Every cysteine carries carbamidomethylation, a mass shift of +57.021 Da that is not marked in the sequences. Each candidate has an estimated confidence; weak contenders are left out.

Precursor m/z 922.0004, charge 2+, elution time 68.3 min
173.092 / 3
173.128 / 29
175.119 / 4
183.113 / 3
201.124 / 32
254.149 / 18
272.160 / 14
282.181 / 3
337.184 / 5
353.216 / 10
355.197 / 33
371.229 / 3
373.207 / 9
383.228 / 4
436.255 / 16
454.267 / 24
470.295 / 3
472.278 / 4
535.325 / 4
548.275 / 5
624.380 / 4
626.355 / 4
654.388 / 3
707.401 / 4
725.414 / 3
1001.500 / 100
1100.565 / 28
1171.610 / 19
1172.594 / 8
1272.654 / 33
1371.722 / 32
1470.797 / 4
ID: TVATVVTAVPLNEAQSSR
Estimated confidence: secure, 99%
Mods: none
Theoretical neutral mass: 1841.9847 Da
Bonds covered: 10 of 17
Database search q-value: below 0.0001
Neutral mass: 1841.986 Da
Marked peaks:
175.119: y1
548.275: y5
1001.500: y9
1100.565: y10
1171.610: y11
1272.654: y12
1371.722: y13
1470.797: y14
201.124: b2
272.160: b3
373.207: b4
472.278: b5
183.113: b2-H2O
254.149: b3-H2O
355.197: b4-H2O
454.267: b5-H2O
654.388: b7-H2O
725.414: b8-H2O
173.128: a2
173.092: internal-AT
371.229: internal-VATV

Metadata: The sample material stems from Microbacterium sp. LEw-1055. Sample details: strain: Viu22. Proteins were proteolysed with trypsin. Note that the instrument was Q Exactive HF.